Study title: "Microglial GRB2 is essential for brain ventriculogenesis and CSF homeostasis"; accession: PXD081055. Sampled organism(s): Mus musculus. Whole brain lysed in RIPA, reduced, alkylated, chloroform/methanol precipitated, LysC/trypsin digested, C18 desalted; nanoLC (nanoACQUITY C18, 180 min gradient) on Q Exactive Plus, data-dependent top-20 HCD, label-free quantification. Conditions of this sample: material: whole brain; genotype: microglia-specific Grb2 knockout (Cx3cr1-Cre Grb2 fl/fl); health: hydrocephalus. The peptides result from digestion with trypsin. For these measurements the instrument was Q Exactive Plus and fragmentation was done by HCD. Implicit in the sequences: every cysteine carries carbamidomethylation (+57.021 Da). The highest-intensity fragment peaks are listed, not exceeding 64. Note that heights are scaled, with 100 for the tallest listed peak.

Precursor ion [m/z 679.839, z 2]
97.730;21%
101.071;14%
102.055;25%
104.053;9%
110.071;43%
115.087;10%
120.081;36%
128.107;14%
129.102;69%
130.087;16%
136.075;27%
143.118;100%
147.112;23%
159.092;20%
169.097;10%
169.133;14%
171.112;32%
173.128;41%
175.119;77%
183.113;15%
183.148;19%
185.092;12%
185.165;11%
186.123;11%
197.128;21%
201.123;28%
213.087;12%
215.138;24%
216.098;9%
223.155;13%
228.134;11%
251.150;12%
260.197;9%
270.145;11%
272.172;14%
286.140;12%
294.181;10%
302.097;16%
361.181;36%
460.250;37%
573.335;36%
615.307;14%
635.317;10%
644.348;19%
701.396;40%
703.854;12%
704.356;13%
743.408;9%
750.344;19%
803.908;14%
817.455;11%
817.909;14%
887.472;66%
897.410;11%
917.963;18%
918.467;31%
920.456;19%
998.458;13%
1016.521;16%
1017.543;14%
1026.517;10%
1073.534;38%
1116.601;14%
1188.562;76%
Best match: AVDGEWQIVGER
Reliability: 0.99
Mods: none | Intensity explained: 44% | Cleavages seen: 9 of 11 | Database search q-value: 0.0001 | From protein: Immunoglobulin superfamily member 3 (Igsf3, Q6ZQA6) | Location: 519-530 | Protein's organism: Mus musculus | Stretches of unproven order: A1-V2, G10-E11
Peak labels:
- 175.119: y1
- 361.181: y3
- 460.250: y4
- 573.335: y5
- 701.396: y6
- 887.472: y7
- 1016.521: y8
- 1073.534: y9
- 1188.562: y10
- 171.112: b2
- 286.140: b3
- 635.317: y11-H2O²⁺
- 143.118: a2
- 302.097: internal DGE
- 101.071: Q immonium
- 102.055: E immonium
- 159.092: W immonium